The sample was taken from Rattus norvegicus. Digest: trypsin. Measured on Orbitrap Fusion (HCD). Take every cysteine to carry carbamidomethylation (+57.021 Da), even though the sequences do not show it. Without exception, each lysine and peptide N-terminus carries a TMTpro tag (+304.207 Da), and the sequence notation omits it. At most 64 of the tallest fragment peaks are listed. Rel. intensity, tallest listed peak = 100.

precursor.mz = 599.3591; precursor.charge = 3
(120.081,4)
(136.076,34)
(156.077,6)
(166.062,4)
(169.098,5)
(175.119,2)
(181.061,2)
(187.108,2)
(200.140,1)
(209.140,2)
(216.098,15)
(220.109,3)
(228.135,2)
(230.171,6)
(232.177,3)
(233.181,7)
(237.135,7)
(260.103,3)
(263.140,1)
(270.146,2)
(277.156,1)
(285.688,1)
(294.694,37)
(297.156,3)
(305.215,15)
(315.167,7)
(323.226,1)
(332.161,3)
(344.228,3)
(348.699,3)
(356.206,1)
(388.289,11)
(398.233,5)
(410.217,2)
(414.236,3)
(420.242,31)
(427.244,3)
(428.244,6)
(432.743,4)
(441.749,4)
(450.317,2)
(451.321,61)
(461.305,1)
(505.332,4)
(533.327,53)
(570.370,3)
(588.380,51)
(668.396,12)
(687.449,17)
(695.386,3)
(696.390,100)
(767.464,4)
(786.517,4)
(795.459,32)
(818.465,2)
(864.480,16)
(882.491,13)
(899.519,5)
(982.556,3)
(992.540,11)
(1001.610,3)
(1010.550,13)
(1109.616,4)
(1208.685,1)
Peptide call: DLYVSQVVHK 0.99
Modifications: only the fixed ones | Explained intensity: 85% | Bonds covered: 9 of 9 | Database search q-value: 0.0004 | Measured neutral mass: 1795.055 Da
Interpreted peaks: 451.321 (y1) | 588.380 (y2) | 294.694 (y2(2+)) | 687.449 (y3) | 344.228 (y3(2+)) | 786.517 (y4) | 1001.610 (y6) | 420.242 (b1) | 533.327 (b2) | 696.390 (b3) | 795.459 (b4) | 882.491 (b5) | 1010.550 (b6) | 1109.616 (b7) | 1208.685 (b8) | 570.370 (y2-H2O) | 864.480 (b5-H2O) | 992.540 (b6-H2O) | 505.332 (a2) | 668.396 (a3) | 767.464 (a4) | 982.556 (a6) | 169.098 (internal VS-H2O) | 187.108 (internal VS) | 200.140 (internal QV-CO) | 209.140 (internal VH-CO) | 216.098 (internal SQ) | 228.135 (internal QV) | 237.135 (internal VH) | 263.140 (internal YV) | 277.156 (internal LY) | 297.156 (internal VSQ-H2O) | 315.167 (internal VSQ) | 414.236 (internal VSQV) | 136.076 (imm. Y) | 305.215 (cleaved tag)